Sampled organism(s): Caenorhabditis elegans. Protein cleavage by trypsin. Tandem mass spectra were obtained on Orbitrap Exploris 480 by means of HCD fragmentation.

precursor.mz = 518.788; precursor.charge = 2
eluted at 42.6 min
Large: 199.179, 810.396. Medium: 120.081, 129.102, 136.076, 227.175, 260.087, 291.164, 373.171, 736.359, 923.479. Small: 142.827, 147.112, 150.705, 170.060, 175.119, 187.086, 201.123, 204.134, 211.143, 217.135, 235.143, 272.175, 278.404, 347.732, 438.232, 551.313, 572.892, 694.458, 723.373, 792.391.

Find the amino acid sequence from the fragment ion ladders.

The neutral mass of the precursor (m/z 518.788, 2+) is 1035.561 Da.

y series read C-terminus first; origin at water plus a proton (19.018):
y1 147.112: +128.094 = K
y2 204.134: +57.022 = G
y3 291.164: +87.030 = S
y4 438.232: +147.068 = F
y5 551.313: +113.081 = L/I
y6 723.373: +172.060 = D(+57.02)
y7 810.396: +87.023 = S
y8 923.479: +113.083 = L/I
Gap from the last y ion to MH+: 113.09 = L/I

The matching sequence is LLSD[+57.0215]LFSGK, which has a calculated mass of 1035.560 Da. These steps cannot tell L from I.

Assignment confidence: 0.90
Assignments:
120.081,imm F
129.102,y1-H2O
147.112,y1
199.179,a2
201.123,int(LS)
204.134,y2
227.175,b2
260.087,int(SD[+57.0215])
291.164,y3
373.171,int(LSD[+57.0215])
438.232,y4
551.313,y5
723.373,y6
792.391,y7-H2O
810.396,y7
923.479,y8